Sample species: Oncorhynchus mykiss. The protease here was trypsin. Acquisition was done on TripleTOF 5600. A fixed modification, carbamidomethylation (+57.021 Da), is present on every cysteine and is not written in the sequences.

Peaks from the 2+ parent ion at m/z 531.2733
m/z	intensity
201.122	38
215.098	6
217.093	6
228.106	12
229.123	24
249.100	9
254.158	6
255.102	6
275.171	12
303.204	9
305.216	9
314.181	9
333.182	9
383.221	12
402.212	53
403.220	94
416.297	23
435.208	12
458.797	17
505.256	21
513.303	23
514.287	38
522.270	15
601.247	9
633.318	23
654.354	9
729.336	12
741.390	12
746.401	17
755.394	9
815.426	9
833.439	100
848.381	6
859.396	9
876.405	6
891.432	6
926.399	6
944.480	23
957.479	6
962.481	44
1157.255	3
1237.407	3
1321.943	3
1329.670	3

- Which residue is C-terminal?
  K, lysine.

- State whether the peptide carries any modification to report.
  No, none.

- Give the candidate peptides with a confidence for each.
  VESLQETGAK
Confidence in the match: 0.90
Other possibilities: none in contention

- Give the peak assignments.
  201.122: a2, 275.171: y3, 505.256: y5, 522.270: precursor-H2O++, 633.318: y6, 746.401: y7, 815.426: y8-H2O, 833.439: y8, 944.480: y9-H2O, 962.481: y9

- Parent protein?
  Spectrin, beta, non-erythrocytic 5 (A0A8C7TQQ7), residues 3136 to 3145 (shared; other genes: 1).

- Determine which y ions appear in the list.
  y3, y5, y6, y7, y8 and y9.

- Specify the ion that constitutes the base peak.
  The peak at m/z 833.439 belongs to y8, i.e. the last 8 residues (SLQETGAK), charge 1+.

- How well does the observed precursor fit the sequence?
  Calculated m/z: 531.2773; error: -7.5 ppm.